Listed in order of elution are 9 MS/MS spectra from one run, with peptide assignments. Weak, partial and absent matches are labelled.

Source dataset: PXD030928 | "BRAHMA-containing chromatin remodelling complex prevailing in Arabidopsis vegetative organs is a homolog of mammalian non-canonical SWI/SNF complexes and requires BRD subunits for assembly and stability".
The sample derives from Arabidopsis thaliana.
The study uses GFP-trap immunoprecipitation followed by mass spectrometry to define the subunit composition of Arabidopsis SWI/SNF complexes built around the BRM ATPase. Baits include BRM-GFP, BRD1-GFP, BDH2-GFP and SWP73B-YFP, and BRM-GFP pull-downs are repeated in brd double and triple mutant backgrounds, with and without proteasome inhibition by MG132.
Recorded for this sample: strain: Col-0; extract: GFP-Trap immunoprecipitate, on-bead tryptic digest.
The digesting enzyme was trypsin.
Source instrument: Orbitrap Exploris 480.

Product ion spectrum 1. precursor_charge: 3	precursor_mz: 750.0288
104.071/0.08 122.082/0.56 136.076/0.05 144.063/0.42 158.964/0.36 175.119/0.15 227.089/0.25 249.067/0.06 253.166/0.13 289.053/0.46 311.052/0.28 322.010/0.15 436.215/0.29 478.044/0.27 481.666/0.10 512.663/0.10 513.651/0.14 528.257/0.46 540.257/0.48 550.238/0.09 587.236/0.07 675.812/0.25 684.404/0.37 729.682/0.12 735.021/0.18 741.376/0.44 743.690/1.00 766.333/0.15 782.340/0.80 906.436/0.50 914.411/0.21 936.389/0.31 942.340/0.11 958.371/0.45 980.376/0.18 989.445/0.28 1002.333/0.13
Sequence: LRTVVDSHSSRQDQSDSSSR with an M+1 precursor
Confidence: fairly high
Residues the ladder does not order: L1-R2, T3-D6, S7-D13, Q14-D16
Fragment matches:
175.119  y1
253.166  b2-NH3
436.215  y4
528.257  internal RQDQ
684.404  b6
741.376  b13++
743.690  precursor-H2O+++
766.333  y7
782.340  y14++
906.436  b16++
989.445  y18++

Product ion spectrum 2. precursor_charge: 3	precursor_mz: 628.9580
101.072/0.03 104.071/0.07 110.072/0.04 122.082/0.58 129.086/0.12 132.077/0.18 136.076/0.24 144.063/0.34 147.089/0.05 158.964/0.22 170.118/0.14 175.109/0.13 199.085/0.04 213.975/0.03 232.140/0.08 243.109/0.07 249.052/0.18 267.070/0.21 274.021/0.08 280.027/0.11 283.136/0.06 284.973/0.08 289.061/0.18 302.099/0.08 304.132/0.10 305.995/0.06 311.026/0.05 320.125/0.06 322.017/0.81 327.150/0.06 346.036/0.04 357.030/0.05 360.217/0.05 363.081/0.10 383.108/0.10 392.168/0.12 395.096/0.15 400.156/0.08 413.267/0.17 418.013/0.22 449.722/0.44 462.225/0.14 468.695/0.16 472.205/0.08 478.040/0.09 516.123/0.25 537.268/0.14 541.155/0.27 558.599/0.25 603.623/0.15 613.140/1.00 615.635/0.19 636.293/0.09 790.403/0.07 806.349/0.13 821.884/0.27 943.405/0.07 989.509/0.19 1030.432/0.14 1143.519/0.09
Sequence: NQGSNIQLSHEMGEQGR
Confidence: fairly high
Residues the ladder does not order: N1-Q2, G3-I6, E11-Q15, G16-R17
Fragment matches:
101.072  immonium Q
110.072  immonium H
232.140  y2
243.109  b2
472.205  y8++
636.293  y11++
806.349  y7
821.884  y15++
943.405  y8
1030.432  y9
1143.519  y10

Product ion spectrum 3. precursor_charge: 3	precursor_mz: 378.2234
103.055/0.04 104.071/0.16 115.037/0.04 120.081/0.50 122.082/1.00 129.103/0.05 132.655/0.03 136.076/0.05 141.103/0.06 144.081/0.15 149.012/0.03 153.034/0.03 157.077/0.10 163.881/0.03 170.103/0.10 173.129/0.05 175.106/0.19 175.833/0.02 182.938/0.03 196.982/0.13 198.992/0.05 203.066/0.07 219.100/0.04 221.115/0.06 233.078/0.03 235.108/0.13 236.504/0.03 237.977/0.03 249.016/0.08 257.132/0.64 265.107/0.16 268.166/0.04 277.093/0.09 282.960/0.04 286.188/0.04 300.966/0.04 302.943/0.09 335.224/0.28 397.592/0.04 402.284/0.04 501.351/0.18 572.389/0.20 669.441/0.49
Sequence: ISDFPAVVKR with an M+1 precursor
Confidence: fairly high
Residues the ladder does not order: I1-F4, V8-R10
Fragment matches:
120.081  immonium F
173.129  a2
268.166  internal PAV
286.188  y2-NH3
335.224  y6++
402.284  y3
501.351  y4
572.389  y5
669.441  y6

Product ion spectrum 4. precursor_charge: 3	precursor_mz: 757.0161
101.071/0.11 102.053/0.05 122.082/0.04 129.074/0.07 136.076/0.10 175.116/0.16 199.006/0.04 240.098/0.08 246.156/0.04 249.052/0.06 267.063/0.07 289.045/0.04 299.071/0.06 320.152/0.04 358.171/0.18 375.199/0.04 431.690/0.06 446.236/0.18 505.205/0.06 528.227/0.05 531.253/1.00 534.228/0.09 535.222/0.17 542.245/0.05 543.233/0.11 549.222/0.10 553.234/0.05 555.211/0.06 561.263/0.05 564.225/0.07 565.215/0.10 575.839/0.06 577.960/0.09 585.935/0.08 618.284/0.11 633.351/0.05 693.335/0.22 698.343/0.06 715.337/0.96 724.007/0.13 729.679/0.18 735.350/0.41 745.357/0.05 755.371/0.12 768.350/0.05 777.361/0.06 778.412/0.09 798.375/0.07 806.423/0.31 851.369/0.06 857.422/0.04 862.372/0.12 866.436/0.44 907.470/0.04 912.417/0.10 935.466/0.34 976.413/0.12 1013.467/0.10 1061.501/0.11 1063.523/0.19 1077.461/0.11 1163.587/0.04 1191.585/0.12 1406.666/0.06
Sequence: YREMLLEQQTNM(+15.99)PGDAAER with an M+1 precursor
Confidence: high
Residues the ladder does not order: Y1-L5, A17-E18
Fragment matches:
101.071  immonium Q
136.076  immonium Y
175.116  y1
358.171  y7++
375.199  y3
431.690  y8++
446.236  y4
561.263  y5
618.284  y6
693.335  b5
715.337  y7
735.350  precursor-CH4SO+++
768.350  b12-H2O++
777.361  b12++
798.375  y8-CH4SO
806.423  b6
862.372  y8
907.470  a7
912.417  y9-CH4SO
935.466  b7
976.413  y9
1013.467  y10-CH4SO
1063.523  b8
1077.461  y10
1163.587  a9
1191.585  b9
1406.666  b11

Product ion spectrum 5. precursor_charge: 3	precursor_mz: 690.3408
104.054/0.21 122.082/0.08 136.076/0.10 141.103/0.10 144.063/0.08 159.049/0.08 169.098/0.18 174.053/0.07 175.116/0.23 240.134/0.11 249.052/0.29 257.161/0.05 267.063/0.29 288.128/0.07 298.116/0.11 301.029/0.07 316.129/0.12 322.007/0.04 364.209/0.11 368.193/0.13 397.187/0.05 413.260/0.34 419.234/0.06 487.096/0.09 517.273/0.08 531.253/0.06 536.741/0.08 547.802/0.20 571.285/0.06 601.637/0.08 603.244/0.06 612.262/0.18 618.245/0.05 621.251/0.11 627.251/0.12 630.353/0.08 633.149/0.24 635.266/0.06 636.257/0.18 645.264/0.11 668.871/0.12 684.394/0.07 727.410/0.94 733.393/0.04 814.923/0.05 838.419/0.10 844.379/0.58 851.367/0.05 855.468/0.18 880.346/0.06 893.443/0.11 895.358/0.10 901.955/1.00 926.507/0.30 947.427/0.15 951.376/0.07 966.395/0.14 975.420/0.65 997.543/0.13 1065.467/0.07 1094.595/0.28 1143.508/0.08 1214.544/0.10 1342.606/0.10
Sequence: AERVDGSEMPAAQPLQVDR
Confidence: high
Residues the ladder does not order: A1-D5, G6-E8, Q16-R19
Fragment matches:
104.054  immonium M
141.103  internal PA-CO
169.098  internal PA
240.134  internal PAA
364.209  y6++
368.193  internal PAAQ
419.234  y7-H2O++
517.273  y4
536.741  b10++
547.802  y10++
571.285  b5
630.353  y5
727.410  y6
844.379  b8
855.468  y7
926.507  y8
947.427  a9
975.420  b9
997.543  y9
1094.595  y10
1143.508  b11
1214.544  b12
1342.606  b13

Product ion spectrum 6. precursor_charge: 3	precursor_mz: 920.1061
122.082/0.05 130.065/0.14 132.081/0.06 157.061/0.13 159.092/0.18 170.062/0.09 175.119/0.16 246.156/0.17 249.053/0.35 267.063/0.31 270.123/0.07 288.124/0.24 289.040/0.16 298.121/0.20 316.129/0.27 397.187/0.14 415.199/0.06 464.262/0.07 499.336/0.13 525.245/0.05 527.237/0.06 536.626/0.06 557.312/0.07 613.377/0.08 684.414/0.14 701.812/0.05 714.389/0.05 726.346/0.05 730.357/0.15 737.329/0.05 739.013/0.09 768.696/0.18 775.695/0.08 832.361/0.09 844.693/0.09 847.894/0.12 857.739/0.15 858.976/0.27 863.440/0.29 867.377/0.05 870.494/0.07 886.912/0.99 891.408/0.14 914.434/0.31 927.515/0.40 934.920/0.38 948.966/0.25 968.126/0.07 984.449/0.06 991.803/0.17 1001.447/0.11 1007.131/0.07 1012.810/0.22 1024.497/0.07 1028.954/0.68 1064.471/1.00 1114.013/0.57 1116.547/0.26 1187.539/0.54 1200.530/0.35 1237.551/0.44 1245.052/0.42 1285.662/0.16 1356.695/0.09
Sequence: WPN(+0.98)QPTHPNNSGAAGDSVGWANPVKR
Confidence: low
Other contenders: WPNQ(+0.98)PTHPNNSGAAGDSVGWANPVKR (low)
The fragments leave the site open.
Fragment matches (best match):
159.092  immonium W
175.119  y1
464.262  y8++
499.336  y4
557.312  y10++
613.377  y5
684.414  y6
701.812  b13++
737.329  b14++
870.494  y7
914.434  precursor-NH3+++
927.515  y8
948.966  y19++
1028.954  b20-H2O++
1064.471  b21-H2O++
1116.547  y22++
1285.662  y12
1356.695  y13

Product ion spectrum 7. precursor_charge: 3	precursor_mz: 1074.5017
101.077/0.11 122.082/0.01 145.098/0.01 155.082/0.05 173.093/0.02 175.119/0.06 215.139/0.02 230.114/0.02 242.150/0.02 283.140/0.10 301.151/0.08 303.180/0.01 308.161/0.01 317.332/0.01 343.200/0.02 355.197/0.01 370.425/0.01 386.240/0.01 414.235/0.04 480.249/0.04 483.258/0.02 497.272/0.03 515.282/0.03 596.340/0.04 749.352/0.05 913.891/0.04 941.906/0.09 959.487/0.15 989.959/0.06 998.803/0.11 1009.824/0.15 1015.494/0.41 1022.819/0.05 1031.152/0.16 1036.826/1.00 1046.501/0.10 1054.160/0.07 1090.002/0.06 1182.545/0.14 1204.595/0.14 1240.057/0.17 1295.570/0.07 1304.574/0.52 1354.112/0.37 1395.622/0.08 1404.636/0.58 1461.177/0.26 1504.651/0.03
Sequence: ATQLTVEDNAEASRETWDGTSPISSSNAGAR
Confidence: fairly high
Residues the ladder does not order: A1-T2, N9-A10, E11-A12, S13-D18, G19-S21, P22-I23, S24-A28, G29-A30
Fragment matches:
145.098  a2
155.082  b2-H2O
173.093  b2
175.119  y1
215.139  internal LT
230.114  internal TQ
242.150  internal QL
283.140  b3-H2O
301.151  b3
303.180  y3
343.200  internal TQL
386.240  a4
414.235  b4
480.249  y10++
497.272  b5-H2O
515.282  b5
596.340  b6-H2O
749.352  y8
959.487  y10
989.959  y19++
1090.002  y21++
1182.545  y23++
1204.595  y13
1240.057  y24++
1295.570  y25-H2O++
1304.574  y25++
1354.112  y26++
1395.622  y27-H2O++
1404.636  y27++
1461.177  y28++

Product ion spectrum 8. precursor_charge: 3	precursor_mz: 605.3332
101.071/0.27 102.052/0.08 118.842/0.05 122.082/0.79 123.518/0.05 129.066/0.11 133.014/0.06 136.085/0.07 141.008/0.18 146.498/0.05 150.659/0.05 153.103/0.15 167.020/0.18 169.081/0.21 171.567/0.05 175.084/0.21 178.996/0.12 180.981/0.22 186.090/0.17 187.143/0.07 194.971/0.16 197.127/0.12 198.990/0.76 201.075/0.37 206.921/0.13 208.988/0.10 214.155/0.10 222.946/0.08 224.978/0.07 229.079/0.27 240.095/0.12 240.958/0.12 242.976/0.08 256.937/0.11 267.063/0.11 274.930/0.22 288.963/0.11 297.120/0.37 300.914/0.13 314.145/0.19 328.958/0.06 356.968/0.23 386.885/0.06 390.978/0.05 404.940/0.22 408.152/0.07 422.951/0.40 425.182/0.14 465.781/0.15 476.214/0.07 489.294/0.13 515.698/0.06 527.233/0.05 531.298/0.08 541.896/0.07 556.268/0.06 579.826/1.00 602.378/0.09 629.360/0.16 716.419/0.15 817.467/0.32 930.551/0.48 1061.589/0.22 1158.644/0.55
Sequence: EGQQIVPMLTNLWKR with an M+1 precursor
Confidence: high
Residues the ladder does not order: E1-I5, W13-R15
Fragment matches:
101.071  immonium Q
297.120  b3-H2O
314.145  internal GQQ
425.182  b4-H2O
465.781  y7++
489.294  y3
531.298  y8++
556.268  b5
579.826  y9++
602.378  y4
629.360  y10++
716.419  y5
817.467  y6
930.551  y7
1061.589  y8
1158.644  y9

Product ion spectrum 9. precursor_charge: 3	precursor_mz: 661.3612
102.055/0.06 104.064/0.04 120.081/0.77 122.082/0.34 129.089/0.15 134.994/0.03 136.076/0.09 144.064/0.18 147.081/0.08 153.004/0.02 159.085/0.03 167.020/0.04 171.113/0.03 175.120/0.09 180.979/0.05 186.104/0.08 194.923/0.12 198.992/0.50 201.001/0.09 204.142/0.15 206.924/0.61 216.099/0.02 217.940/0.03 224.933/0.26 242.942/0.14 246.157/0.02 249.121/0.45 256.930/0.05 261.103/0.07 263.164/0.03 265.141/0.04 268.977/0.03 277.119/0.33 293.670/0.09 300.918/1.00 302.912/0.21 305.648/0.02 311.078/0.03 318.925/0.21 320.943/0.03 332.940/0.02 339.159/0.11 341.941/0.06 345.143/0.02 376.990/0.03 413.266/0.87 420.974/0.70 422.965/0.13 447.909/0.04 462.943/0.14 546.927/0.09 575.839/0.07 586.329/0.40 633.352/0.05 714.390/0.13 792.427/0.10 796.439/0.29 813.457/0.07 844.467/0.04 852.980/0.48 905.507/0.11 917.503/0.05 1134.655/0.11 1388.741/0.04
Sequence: FELGGTELTKLFAQELGK with an M+1 precursor
Confidence: medium
Fragment matches:
102.055  immonium E
120.081  immonium F
216.099  internal GGT
249.121  a2
277.119  b2
345.143  internal GGTE
792.427  y7
796.439  y15++
844.467  y16-NH3++
852.980  y16++
905.507  y8
917.503  y17++
1134.655  y10